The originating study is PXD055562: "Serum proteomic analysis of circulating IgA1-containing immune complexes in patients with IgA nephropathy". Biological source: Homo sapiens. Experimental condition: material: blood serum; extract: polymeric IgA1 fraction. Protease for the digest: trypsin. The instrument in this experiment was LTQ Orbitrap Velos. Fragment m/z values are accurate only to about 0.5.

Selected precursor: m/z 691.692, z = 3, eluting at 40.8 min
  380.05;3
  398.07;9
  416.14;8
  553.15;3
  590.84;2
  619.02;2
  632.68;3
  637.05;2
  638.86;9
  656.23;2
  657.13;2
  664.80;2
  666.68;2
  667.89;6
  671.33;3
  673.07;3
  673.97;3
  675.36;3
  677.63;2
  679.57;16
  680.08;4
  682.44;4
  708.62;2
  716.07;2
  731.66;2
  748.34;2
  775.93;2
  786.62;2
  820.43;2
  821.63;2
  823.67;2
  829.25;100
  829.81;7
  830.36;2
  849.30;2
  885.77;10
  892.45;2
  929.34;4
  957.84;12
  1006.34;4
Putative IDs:
  GVLFFSTPRTFQEM[Oxidation]IQR, 30%
  none of these, 70%
Ions assigned:
  829.25 y13²⁺ or b14²⁺
  885.77 b15²⁺
  398.07 y3-H2O
  416.14 y3
  682.44 b12-H2O²⁺
  553.15 y13³⁺
  675.36 y5-NH3